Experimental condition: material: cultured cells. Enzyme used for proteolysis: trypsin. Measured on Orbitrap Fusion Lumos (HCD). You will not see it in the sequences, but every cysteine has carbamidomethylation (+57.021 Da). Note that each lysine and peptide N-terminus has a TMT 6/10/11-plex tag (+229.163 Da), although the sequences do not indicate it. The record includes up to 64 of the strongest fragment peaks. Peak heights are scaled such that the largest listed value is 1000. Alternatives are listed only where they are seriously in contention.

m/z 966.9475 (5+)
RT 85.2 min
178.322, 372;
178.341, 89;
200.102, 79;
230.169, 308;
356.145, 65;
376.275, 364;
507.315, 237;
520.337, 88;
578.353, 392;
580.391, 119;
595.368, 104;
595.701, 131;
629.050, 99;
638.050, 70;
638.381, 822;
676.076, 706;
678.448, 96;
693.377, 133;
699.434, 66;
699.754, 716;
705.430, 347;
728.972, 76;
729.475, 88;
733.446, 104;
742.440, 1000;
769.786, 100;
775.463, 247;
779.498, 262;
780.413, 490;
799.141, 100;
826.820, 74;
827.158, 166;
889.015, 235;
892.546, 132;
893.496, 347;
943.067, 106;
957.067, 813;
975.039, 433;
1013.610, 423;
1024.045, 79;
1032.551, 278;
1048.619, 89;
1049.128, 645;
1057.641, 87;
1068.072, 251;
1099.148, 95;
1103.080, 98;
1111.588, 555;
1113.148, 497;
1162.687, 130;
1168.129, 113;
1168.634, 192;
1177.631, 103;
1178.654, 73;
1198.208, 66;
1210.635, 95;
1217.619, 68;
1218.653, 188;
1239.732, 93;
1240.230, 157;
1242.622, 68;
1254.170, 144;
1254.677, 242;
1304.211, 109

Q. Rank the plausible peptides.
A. KQSKPVTTPEEIAQVATISAN[+0.9840]GDKEIGNIISDAMK
P(correct): 0.95

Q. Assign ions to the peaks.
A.
- int(AQ), 200.102
- whole tag, 230.169
- int(PEE), 356.145
- y1, 376.275
- y2, 507.315
- y3, 578.353
- b4 2+, 580.391
- b10 3+, 595.368
- b10 3+ iso1, 595.701
- b11 3+, 638.381
- b12 3+, 676.076
- b6 2+, 678.448
- y4, 693.377
- b13 3+, 699.754
- b7 2+, 728.972
- b7 2+ iso1, 729.475
- b14 3+, 742.440
- b15 3+, 775.463
- b8 2+, 779.498
- y5, 780.413
- b16 3+, 799.141
- y12 2+, 889.015
- b10 2+, 892.546
- y6, 893.496
- b11 2+, 957.067
- y14 2+, 975.039
- b12 2+, 1013.610
- y15-NH3 2+, 1024.045
- y15 2+, 1032.551
- b13 2+, 1049.128
- y16 2+, 1068.072
- y17-NH3 2+, 1103.080
- y17 2+, 1111.588
- b14 2+, 1113.148
- b15 2+, 1162.687
- y18 2+, 1168.129
- y18 2+ iso1, 1168.634
- b16 2+, 1198.208
- y19 2+, 1218.653
- b17-H2O 2+, 1239.732
- b17-NH3 2+, 1240.230
- y20 2+, 1254.170
- y20 2+ iso1, 1254.677

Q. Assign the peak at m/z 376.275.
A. The peak at m/z 376.275 is the ion y1, which here means the last residue (K), charge 1+.

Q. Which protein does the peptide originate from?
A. 60 kDa heat shock protein, mitochondrial (HSPD1, P10809), residues 157 to 191.

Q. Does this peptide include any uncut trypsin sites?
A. Yes; the enzyme missed 2, after K1 and K24.